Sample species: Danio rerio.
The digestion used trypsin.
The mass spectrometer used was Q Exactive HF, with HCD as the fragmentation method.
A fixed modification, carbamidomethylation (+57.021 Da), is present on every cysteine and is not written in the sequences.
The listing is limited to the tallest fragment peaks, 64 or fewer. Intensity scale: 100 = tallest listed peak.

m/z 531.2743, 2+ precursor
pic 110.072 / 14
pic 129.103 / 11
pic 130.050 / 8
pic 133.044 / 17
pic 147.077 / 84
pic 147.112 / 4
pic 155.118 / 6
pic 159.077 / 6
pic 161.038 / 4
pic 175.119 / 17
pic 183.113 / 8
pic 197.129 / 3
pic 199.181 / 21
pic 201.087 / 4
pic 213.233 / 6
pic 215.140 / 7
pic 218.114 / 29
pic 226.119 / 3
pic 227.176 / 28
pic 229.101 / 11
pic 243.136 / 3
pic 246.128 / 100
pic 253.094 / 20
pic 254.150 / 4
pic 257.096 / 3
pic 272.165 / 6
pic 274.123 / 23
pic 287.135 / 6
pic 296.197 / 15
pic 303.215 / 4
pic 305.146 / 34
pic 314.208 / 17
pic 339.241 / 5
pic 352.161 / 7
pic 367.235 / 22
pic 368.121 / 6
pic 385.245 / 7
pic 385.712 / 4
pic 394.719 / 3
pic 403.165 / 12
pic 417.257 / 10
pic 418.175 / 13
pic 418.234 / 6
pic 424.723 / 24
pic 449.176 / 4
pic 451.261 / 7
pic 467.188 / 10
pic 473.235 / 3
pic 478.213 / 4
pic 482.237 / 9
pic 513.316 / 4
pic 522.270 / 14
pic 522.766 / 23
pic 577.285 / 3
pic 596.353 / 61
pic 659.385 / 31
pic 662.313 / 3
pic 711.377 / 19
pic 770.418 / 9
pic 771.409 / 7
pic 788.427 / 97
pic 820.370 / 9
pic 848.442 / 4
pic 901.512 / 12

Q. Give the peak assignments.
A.
- 133.044: a1
- 175.119: y1
- 215.140: int LE-CO
- 243.136: int LE
- 246.128: a2
- 274.123: b2
- 303.215: y2
- 385.712: y6-H2O^2
- 394.719: y6^2
- 403.165: b3
- 417.257: y3
- 451.261: y7^2
- 513.316: y4-NH3
- 522.270: parent-H2O^2
- 522.766: parent-NH3^2
- 659.385: y5
- 770.418: y6-H2O
- 788.427: y6
- 901.512: y7

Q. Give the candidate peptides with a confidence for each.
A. CLEELNKR, confident, 99%

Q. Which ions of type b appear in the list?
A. b2 and b3.

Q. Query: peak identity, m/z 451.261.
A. That peak, m/z 451.261, is y7^2: the last 7 residues (LEELNKR), charge 2+.

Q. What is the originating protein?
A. Proteasome subunit beta (psmb2, Q6DHI9), residues 163 to 170.